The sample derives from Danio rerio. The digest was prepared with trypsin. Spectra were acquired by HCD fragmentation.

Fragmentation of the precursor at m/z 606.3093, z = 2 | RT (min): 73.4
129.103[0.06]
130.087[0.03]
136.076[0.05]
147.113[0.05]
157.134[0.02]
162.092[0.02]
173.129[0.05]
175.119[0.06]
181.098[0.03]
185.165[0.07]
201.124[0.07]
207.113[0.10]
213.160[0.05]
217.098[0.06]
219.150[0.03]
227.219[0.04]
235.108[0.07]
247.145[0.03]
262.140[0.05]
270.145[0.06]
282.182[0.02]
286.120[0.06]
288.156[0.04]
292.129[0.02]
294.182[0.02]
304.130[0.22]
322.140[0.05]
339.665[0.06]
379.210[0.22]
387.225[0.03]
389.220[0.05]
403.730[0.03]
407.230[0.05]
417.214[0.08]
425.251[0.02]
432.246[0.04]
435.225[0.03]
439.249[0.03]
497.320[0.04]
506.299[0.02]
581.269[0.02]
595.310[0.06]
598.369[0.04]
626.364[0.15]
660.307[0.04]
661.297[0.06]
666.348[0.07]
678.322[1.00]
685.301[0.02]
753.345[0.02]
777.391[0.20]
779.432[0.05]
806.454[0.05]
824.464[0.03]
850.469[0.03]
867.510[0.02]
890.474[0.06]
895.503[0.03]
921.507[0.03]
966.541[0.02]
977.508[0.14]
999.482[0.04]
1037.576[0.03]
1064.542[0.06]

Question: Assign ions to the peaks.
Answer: y(1) +R 175.119; y(3) +GF 379.210; y(5) +SD 581.269; y(6) +P 678.322; y(6) 2+ 339.665; y(7) +V 777.391; y(8) +L 890.474; y(9) +S 977.508; y(10) +S 1064.542; b(2) +FS 235.108; b(3) +S 322.140; b(4) +L 435.225; y(6)-H2O 660.307; y(6)-NH3 661.297; b(2)-H2O 217.098; b(3)-H2O 304.130; b(4)-H2O 417.214; a(2) 207.113; a(4) 407.230; SL-CO internal 173.129; LV-CO internal 185.165; SL internal 201.124; LV internal 213.160; SSL-H2O internal 270.145; SSL internal 288.156; SSLV internal 387.225

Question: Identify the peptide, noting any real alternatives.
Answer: FSSLVPSDGFR - near certain

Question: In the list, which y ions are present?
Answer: y1, y3, y5, y6, y7, y8, y9 and y10.